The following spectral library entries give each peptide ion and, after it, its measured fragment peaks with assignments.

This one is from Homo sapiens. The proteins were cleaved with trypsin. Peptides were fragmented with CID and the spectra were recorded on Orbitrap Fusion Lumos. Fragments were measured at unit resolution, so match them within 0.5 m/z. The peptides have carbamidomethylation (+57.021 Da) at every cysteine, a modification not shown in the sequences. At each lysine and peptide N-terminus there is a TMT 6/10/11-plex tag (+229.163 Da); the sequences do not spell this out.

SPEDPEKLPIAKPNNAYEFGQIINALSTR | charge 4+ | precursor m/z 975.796
• 317.10,11
• 543.21,11
• 572.23,13
• 640.24,10
• 658.17,299 "b4"
• 659.09,59 "b4 13C"
• 660.09,16
• 661.23,14
• 663.89,15
• 665.21,16
• 668.43,23
• 677.89,45 "b8²⁺"
• 697.33,12
• 774.28,19
• 797.22,13
• 851.65,22 "b17³⁺"
• 884.09,11
• 888.40,10
• 894.59,45 "b18³⁺"
• 937.29,11
• 943.63,42 "b19³⁺"
• 948.18,16
• 954.37,24 "y17²⁺"
• 958.22,12
• 960.34,15
• 967.05,17
• 998.08,19
• 1003.75,10
• 1005.29,28 "b21³⁺"
• 1006.36,41 "y23³⁺"
• 1016.52,11
• 1043.20,17
• 1067.55,15
• 1072.37,17
• 1075.51,30
• 1076.24,54
• 1080.54,17
• 1081.81,999 "y25³⁺"
• 1082.94,24
• 1110.10,15
• 1110.70,13
• 1119.02,11
• 1120.31,11
• 1142.55,11
• 1168.51,17
• 1178.56,10
• 1179.72,13
• 1195.45,48
• 1200.52,11
• 1219.53,17
• 1242.61,19
• 1248.44,63
• 1249.37,50
• 1273.76,108 "y21²⁺"
• 1274.59,25
• 1330.65,16
• 1348.57,13
• 1413.71,11
• 1544.11,11
• 1907.98,15
Reliability: secure, 99%

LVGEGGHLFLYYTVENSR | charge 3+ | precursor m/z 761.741
• 376.10,72 "y3"
• 426.34,272
• 440.29,773 "b7²⁺"
• 441.09,34
• 482.68,99
• 488.10,33 "y4-NH3"
• 496.87,785 "b8²⁺"
• 497.82,50
• 505.16,138 "y4"
• 556.36,123
• 570.40,999 "b9²⁺"
• 571.39,55
• 604.18,167 "y5"
• 605.27,36 "y5 13C"
• 612.90,98
• 626.93,991 "b10²⁺"
• 628.06,183
• 630.59,34
• 694.43,146
• 705.23,270 "y6"
• 706.25,112 "y6 13C"
• 708.45,535 "b11²⁺"
• 709.33,75
• 730.71,48
• 740.46,60
• 742.32,207 "b6"
• 743.34,81 "b6 13C"
• 745.41,60
• 746.68,58
• 750.07,113
• 752.85,59
• 755.76,62
• 775.88,50
• 789.78,114
• 790.39,146 "b12²⁺"
• 828.39,81 "y14²⁺"
• 831.58,190 "b13-H2O²⁺"
• 832.37,51
• 840.53,126 "b13²⁺"
• 845.51,108
• 852.49,42
• 868.26,385 "y7"
• 869.21,153 "y7 13C"
• 879.32,75 "b7"
• 880.74,67
• 881.52,89
• 954.57,186 "b15²⁺"
• 964.02,77
• 1011.70,60 "b16²⁺"
• 1013.27,32 "y8-H2O"
• 1031.33,471 "y8"
• 1032.33,271 "y8 13C"
• 1033.36,44
• 1055.56,30
• 1064.14,32
• 1064.94,31
• 1144.37,268 "y9"
• 1145.34,161 "y9 13C"
• 1146.39,35
• 1291.50,212 "y10"
• 1292.49,184 "y10 13C"
• 1293.44,37
• 1404.60,40 "y11"
• 1405.53,42 "y11 13C"
Reliability: secure, 99%

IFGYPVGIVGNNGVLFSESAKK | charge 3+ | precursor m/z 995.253
• 343.19,88 "b1"
• 376.23,50 "y1"
• 446.36,87 "y4²⁺"
• 490.26,86 "b2"
• 547.29,201 "b3"
• 554.47,62 "y6²⁺"
• 627.78,76 "y7²⁺"
• 682.35,208 "a4"
• 683.39,74
• 684.53,140 "y8²⁺"
• 710.37,544 "b4"
• 711.36,176 "b4 13C"
• 730.94,50 "b12²⁺"
• 733.50,93 "y2"
• 759.22,112 "b13²⁺"
• 759.93,113
• 762.56,90 "y10²⁺"
• 819.67,83 "y11²⁺"
• 876.64,59 "y12²⁺"
• 891.54,156 "y4"
• 892.49,59 "y4 13C"
• 905.24,306 "y13²⁺"
• 906.43,213
• 907.41,92
• 943.40,53
• 954.64,256 "y14²⁺"
• 955.47,53
• 963.37,176 "b7"
• 964.41,90 "b7 13C"
• 1020.52,77 "y5"
• 1031.07,51
• 1039.69,252 "y16²⁺"
• 1076.51,249 "b8"
• 1077.47,147 "b8 13C"
• 1107.55,265 "y6"
• 1108.53,116 "y6 13C"
• 1128.85,122
• 1129.63,120
• 1137.77,999 "y18²⁺"
• 1138.55,222
• 1175.57,214 "b9"
• 1176.56,148 "b9 13C"
• 1219.29,95 "y19²⁺"
• 1247.82,167 "y20²⁺"
• 1248.56,59
• 1254.57,208 "y7"
• 1255.55,130 "y7 13C"
• 1304.83,156 "b21²⁺"
• 1305.57,78
• 1312.80,58
• 1321.32,338 "y21²⁺"
• 1322.08,140
• 1367.67,224 "y8"
• 1368.66,154 "y8 13C"
• 1369.63,50
• 1377.88,81
• 1405.82,84
• 1406.78,64
• 1413.49,123
• 1414.38,321
• 1415.33,415
• 1523.76,60 "y10"
• 1808.80,68 "y13"
• 1809.81,48 "y13 13C"
Reliability: secure, 99%